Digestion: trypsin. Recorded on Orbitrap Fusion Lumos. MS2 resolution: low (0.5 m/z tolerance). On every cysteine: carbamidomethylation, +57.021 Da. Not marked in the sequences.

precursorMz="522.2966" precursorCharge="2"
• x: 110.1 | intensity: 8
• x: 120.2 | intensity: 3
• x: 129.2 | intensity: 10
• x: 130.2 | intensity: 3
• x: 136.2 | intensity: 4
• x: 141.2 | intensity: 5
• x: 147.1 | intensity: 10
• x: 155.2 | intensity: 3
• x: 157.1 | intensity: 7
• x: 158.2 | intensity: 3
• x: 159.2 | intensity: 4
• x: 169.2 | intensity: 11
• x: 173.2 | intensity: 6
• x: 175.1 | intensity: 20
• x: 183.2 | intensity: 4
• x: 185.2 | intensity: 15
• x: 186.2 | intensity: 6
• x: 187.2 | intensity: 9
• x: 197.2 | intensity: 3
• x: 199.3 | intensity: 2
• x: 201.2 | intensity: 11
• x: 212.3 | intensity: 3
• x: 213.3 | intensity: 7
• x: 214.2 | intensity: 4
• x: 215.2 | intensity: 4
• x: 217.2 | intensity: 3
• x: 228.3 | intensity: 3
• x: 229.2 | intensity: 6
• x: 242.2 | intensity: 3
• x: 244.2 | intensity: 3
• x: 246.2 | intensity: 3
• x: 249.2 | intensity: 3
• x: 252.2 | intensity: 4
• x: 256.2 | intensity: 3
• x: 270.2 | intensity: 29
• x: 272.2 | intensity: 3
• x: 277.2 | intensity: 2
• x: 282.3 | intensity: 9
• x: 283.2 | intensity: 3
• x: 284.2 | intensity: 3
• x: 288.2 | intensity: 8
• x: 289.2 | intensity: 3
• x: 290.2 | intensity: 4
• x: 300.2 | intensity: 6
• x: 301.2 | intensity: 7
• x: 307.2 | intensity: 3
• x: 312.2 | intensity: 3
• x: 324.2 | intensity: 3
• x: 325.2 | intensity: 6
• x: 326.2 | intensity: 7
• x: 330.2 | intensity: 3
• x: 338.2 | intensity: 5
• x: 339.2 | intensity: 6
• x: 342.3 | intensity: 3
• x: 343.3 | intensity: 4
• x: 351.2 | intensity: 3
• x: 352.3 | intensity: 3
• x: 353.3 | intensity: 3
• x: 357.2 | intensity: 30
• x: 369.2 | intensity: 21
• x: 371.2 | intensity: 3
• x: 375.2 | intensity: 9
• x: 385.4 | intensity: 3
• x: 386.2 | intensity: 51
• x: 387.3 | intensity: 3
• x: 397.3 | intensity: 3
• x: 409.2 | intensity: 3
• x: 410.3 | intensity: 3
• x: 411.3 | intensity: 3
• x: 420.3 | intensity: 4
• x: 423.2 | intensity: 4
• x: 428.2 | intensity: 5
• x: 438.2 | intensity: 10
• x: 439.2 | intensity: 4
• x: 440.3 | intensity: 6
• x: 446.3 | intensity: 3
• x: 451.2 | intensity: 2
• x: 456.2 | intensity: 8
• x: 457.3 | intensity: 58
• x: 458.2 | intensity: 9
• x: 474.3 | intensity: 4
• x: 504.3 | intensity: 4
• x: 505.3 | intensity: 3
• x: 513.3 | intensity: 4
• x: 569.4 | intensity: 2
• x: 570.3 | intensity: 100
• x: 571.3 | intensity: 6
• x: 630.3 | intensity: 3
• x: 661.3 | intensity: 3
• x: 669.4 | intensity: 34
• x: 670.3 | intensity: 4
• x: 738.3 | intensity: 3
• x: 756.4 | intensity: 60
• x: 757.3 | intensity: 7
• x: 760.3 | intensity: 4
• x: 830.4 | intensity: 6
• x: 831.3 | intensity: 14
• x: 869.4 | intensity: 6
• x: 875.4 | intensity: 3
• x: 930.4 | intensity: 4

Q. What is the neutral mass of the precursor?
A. Taking the proton mass 1.00728 off the m/z and then multiplying by 2 gives 1042.579 Da.

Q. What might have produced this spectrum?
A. SSLSVLAPGGR (confidence 99%)

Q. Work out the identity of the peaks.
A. {"147.1": "a2", "175.1": "y1 or b2", "270.2": "b3-H2O", "288.2": "b3", "289.2": "y3", "357.2": "b4-H2O", "369.2": "y4-NH3", "375.2": "b4", "386.2": "y4", "387.3": "y4 M+1", "440.3": "y5-NH3", "456.2": "b5-H2O", "457.3": "y5", "458.2": "y5 M+1", "474.3": "b5", "569.4": "b6-H2O", "570.3": "y6", "571.3": "y6 M+1", "669.4": "y7", "670.3": "y7 M+1", "756.4": "y8", "757.3": "y8 M+1"}

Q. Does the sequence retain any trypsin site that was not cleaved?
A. No missed cleavages.